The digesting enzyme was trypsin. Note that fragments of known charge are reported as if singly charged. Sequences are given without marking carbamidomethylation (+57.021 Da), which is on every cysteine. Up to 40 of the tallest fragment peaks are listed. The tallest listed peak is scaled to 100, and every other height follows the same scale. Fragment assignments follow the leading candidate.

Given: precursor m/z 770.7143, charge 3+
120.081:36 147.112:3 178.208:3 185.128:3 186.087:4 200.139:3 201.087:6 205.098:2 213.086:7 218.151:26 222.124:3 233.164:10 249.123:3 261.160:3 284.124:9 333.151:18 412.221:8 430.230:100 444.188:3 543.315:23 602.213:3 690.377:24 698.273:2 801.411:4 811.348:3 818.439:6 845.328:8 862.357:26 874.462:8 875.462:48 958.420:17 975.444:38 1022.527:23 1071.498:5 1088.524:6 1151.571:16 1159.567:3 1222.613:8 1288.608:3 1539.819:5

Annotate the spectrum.
- y1 +K, 147.112
- y2 +A, 218.151
- y4 +PD, 430.230
- y5 +L, 543.315
- y6 +F, 690.377
- y7 +Q, 818.439
- y8 +G, 875.462
- y9 +F, 1022.527
- y10 +E, 1151.571
- y11 +A, 1222.613
- b2 +LF, 261.160
- b7, 862.357
- b8 +L, 975.444
- b9 +L, 1088.524
- b10 +A, 1159.567
- b11 +E, 1288.608
- y2-H2O, 200.139
- y4-H2O, 412.221
- y7-NH3, 801.411
- b7-NH3, 845.328
- b8-NH3, 958.420
- b9-NH3, 1071.498
- a2, 233.164
- LA internal, 185.128
- GQ internal, 186.087
- AE internal, 201.087
- FG internal, 205.098
- PD internal, 213.086
- PDA internal, 284.124
- Imm-F, 120.081

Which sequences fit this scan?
{"LFENQDDLLAEFGQFLPDAK": "confident, 99%"}

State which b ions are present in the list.
b2, b7, b8, b9, b10 and b11.

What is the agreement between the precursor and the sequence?
The error is -0.2 ppm, given a calculated m/z of 770.7145.

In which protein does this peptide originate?
Paired amphipathic helix protein Sin3b (LOC118279619, A0A9R0E3A9, Spodoptera frugiperda), residues 424 to 443 (other genes whose proteins hold it: 2).